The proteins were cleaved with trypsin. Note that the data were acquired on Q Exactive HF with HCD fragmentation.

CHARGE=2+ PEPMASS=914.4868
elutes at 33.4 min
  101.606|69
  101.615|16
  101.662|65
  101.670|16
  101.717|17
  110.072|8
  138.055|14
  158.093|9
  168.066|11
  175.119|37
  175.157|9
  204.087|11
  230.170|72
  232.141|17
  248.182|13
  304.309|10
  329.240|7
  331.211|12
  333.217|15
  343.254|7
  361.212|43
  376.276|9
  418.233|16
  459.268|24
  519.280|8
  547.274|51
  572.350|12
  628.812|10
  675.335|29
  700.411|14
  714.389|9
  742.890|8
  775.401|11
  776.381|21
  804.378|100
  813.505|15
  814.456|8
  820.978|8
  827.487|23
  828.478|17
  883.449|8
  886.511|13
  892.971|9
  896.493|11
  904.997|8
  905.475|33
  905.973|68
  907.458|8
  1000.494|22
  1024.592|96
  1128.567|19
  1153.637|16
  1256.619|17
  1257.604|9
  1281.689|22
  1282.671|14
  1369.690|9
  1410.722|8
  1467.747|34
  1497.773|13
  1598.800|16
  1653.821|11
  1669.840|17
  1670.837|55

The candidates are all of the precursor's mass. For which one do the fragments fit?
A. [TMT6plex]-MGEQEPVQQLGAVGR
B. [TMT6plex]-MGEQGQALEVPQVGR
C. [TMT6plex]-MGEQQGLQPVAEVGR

Option: A; peptide: [TMT6plex]-MGEQEPVQQLGAVGR.

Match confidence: confident
Annotation: 175.119 is y1; 232.141 is y2; 331.211 is y3; 459.268 is y5; 572.350 is y6; 700.411 is y7; 828.478 is y8; 1024.592 is y10; 1153.637 is y11; 1281.689 is y12; 1410.722 is y13; 1467.747 is y14; 361.212 is b1; 418.233 is b2; 547.274 is b3; 675.335 is b4; 804.378 is b5; 1000.494 is b7; 1128.567 is b8; 1256.619 is b9; 1369.690 is b10; 1497.773 is b12; 1653.821 is b14; 158.093 is y1-NH3; 333.217 is a1; 519.280 is a3; 776.381 is a5; 905.475 is p-H2O++; 905.973 is p-NH3++; 230.170 is cleaved tag